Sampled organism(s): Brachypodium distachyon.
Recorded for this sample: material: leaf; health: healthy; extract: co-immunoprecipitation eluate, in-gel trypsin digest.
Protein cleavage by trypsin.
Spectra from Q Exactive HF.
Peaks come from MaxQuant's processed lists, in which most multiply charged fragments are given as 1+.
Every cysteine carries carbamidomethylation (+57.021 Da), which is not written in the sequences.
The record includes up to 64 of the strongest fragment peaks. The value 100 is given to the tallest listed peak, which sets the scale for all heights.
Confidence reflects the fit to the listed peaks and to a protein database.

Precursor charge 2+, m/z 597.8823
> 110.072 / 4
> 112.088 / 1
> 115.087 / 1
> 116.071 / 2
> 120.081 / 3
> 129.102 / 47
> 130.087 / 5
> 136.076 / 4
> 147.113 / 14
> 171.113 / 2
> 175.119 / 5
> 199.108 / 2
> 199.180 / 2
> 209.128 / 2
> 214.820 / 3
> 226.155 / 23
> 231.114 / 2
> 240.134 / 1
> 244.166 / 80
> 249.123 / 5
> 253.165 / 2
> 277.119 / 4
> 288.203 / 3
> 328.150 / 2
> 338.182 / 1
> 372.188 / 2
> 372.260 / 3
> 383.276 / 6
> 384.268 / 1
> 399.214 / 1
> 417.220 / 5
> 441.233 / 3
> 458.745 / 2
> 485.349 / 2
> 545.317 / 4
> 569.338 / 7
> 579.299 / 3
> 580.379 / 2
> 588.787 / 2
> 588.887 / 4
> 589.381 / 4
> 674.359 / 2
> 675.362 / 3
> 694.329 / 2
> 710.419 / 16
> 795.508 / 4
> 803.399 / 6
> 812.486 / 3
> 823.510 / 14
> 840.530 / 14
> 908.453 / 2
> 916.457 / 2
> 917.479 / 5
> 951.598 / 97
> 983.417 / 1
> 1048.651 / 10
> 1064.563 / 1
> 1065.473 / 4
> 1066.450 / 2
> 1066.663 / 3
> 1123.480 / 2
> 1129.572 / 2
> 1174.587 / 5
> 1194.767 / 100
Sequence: LLRPTELKPK [secure, 99%]
Calculated monoisotopic mass: 1193.7496 Da; Mass error: +0.4 ppm; Share of listed intensity explained: 59%; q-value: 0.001; Protein match: inorganic diphosphatase (LOC100829807, I1IET3); Protein positions: 48-57; Specificity: one end was not made by the enzyme
Identified fragments: 112.088 (imm. R-NH3); 129.102 (y1-H2O); 130.087 (y1-NH3); 147.113 (y1); 171.113 (internal PT-CO); 199.108 (internal PT); 199.180 (a2); 226.155 (y2-H2O); 244.166 (y2); 328.150 (internal PTE); 372.260 (y3); 383.276 (b3); 441.233 (internal PTEL); 485.349 (y4); 710.419 (b6); 795.508 (a7); 812.486 (y7); 823.510 (b7); 951.598 (b8); 1048.651 (b9)